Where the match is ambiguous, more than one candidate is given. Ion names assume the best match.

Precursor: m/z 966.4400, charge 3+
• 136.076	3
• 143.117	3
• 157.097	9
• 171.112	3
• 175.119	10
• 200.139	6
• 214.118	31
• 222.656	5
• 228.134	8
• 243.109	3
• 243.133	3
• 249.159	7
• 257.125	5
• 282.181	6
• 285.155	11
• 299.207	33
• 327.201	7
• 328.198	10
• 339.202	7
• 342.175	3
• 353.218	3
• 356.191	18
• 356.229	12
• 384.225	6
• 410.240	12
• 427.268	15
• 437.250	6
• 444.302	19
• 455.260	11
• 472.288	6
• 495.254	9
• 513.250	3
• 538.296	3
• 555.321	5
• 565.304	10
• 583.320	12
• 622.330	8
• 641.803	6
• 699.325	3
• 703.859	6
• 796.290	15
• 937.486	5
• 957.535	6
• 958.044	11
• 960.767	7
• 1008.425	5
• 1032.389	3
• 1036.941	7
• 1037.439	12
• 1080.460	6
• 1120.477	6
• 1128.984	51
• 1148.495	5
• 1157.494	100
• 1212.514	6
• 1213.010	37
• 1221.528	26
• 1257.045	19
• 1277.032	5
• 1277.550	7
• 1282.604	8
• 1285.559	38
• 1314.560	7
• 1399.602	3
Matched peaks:
- 175.119: y1 +R
- 444.302: y3 +IR
- 222.656: y3^2+
- 513.250: y8^2+
- 1282.604: y10 +EQ
- 641.803: y10^2+
- 699.325: y11^2+ +D
- 1008.425: y16^2+
- 1036.941: y17^2+ +G
- 1080.460: y18^2+ +S
- 1128.984: y19^2+ +P
- 1157.494: y20^2+ +G
- 1221.528: y21^2+ +Q
- 1257.045: y22^2+ +A
- 1285.559: y23^2+ +G
- 157.097: b2 +VG
- 214.118: b3 +G
- 327.201: b4 +L
- 384.225: b5 +G
- 455.260: b6 +A
- 583.320: b7 +Q
- 1120.477: y19-NH3^2+
- 1148.495: y20-H2O^2+
- 1212.514: y21-H2O^2+
- 1213.010: y21-NH3^2+
- 1277.032: y23-NH3^2+
- 437.250: b6-H2O
- 565.304: b7-H2O
- 622.330: b8-H2O
- 299.207: a4
- 356.229: a5
- 427.268: a6
- 555.321: a7
- 143.117: internal-GL-CO
- 171.112: internal-GL
- 228.134: internal-GGL
- 257.125: internal-GAQ
- 285.155: internal-GGLG
- 136.076: imm. Y
- 1037.439: y17^2+ isotope
Interpretation: VGGLGAQGPSGSSEWEDEQSEYSDIRR with an M+1 precursor - 0.90
PTMs: none; Chemical formula: C120H182N36O48; Calculated monoisotopic mass: 2895.2907 Da; Explained intensity: 78%; Cleavages seen: 15 of 26; Protein match: Stanniocalcin-2 (STC2, O76061); Taxon: Homo sapiens; Observed mass: 2896.298 Da (M+1 peak); Residues whose order the peaks leave open: V1-G2, S12-E16, E18-Q19, S20-D24, I25-R26

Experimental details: Material from Homo sapiens was analysed. Proteins were cut into peptides with trypsin. The data were collected using HCD fragmentation.